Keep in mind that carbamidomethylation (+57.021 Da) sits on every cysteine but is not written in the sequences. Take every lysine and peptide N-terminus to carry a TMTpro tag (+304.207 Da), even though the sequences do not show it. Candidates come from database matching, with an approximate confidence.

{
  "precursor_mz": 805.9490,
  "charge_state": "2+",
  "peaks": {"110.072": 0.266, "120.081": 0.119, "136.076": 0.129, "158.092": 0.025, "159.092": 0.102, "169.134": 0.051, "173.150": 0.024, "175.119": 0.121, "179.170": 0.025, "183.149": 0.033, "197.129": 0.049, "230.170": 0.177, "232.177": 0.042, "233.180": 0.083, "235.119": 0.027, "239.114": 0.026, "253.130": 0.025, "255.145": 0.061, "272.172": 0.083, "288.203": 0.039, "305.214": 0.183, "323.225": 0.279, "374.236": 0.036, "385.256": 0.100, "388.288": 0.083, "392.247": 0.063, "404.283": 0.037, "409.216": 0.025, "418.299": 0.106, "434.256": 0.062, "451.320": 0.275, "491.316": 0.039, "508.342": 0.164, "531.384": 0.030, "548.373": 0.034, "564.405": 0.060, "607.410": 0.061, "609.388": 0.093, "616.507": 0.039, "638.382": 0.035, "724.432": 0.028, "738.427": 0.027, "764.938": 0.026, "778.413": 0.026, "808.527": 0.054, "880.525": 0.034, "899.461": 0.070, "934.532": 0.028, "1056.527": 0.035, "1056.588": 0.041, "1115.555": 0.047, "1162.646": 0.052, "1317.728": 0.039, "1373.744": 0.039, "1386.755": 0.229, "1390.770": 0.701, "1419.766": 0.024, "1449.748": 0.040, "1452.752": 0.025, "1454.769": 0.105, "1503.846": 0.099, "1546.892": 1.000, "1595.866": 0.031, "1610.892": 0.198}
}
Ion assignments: 175.119 is y_1 +R; 272.172 is y_2 +P; 385.256 is y_3 +I; 392.247 is b_1 +S; 491.316 is b_2 +V; 638.382 is b_3 +F; 899.461 is b_5 +NM(ox); 158.092 is y_1-NH3; 255.145 is y_2-NH3; 1056.588 is y_9-CH4SO; 934.532 is b_6-CH4SO; 1162.646 is b_8-CH4SO; 1610.892 is parent; 120.081 is imm F; 305.214 is cleaved tag
Putative peptide: SVFNM(ox)VVEIPR [strong]
PTMs: oxidation on M5
Theoretical neutral mass: 1609.8823 Da
Backbone bonds with an ion: 7 of 10
From protein: inorganic diphosphatase (PPA1, A0A9F5IYZ9)
Position in protein: 31-41
Species: Python bivittatus

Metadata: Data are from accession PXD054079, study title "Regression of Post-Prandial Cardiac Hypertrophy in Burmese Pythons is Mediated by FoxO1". The sample was prepared from Python bivittatus. Digestion enzyme: trypsin. The spectra were recorded on Q Exactive HF-X. Fragment m/z values are singly charged equivalents where a charge could be assigned, and as recorded otherwise.